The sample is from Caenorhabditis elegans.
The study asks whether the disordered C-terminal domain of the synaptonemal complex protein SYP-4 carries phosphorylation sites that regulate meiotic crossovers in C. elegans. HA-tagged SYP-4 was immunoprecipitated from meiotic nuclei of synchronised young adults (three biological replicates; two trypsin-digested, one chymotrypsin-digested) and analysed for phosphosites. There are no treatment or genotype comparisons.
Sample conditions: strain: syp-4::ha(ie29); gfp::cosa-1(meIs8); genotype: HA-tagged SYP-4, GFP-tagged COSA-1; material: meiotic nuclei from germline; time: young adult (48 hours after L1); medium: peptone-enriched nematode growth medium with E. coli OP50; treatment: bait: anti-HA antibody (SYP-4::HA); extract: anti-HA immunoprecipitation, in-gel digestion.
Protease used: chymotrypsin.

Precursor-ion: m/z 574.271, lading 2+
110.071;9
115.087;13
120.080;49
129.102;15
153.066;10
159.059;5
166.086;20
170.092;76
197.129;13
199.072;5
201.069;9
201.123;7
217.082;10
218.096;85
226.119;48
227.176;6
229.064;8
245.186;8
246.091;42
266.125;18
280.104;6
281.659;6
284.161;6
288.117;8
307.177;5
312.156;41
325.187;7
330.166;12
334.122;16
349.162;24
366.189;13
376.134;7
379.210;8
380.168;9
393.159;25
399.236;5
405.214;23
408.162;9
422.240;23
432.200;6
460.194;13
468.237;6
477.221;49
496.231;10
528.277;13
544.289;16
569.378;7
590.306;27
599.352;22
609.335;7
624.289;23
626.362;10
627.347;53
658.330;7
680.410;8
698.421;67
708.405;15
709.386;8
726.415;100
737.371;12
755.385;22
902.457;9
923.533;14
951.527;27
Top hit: NMFPNHQIF 0.99
Calculated monoisotopic mass: 1146.5280 Da; Species: Caenorhabditis elegans; Specificity: one end was not made by the enzyme; Order not fixed by the main ion series: N1-M2, H6-I8
Ions assigned: immonium H (110.071) | immonium F (120.080) | y1 (166.086) | a2 (218.096) | b2-NH3 (229.064) | b2 (246.091) | PNH internal (349.162) | b3-NH3 (376.134) | HQI internal (379.210) | NHQ internal (380.168) | b3 (393.159) | PNHQ internal (477.221) | FPNH internal (496.231) | y4 (544.289) | PNHQI internal (590.306) | y5 (658.330) | y6 (755.385) | y7 (902.457)